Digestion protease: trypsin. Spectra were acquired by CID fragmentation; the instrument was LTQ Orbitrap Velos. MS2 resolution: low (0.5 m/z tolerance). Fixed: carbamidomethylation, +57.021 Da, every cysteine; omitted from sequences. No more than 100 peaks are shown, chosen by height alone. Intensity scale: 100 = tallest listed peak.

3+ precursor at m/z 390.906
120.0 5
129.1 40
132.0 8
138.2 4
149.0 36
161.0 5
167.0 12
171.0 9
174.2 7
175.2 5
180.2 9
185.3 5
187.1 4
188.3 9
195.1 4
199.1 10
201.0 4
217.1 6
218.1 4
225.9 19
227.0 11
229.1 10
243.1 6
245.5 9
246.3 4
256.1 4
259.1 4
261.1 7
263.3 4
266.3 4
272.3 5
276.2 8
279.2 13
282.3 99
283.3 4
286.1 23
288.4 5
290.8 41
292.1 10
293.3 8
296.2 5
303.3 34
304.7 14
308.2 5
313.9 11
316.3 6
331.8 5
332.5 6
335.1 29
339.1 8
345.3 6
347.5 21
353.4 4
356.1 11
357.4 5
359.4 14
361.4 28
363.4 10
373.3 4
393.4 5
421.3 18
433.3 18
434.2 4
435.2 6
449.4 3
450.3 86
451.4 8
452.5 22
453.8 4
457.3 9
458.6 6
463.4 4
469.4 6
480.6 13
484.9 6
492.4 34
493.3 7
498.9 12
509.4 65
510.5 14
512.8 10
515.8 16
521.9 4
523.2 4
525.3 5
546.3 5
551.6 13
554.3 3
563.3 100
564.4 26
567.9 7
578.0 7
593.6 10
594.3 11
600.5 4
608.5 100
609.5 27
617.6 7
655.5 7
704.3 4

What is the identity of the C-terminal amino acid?
The residue is arginine (R).

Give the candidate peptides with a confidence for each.
#1 KPIIGVLM[Oxidation]QR (99%)

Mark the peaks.
y2 (303.3); y3 (450.3); y3^2 (225.9); y4 (563.3); y4^2 (282.3); b4 (452.5); b5 (509.4); b6 (608.5); b6^2 (304.7); b7^2 (361.4); b9^2 (498.9); y3+i (451.4); b5+i (510.5); y4+i (564.4); b6+i (609.5)

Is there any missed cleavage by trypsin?
No.

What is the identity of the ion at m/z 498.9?
At m/z 498.9 the ion is b9^2, which denotes the first 9 residues (KPIIGVLMQ), charge 2+.

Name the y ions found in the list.
y2, y3 and y4.

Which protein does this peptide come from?
folate gamma-glutamyl hydrolase (A0A480PM73), residues 33 to 42; number of other genes with the same peptide: 2.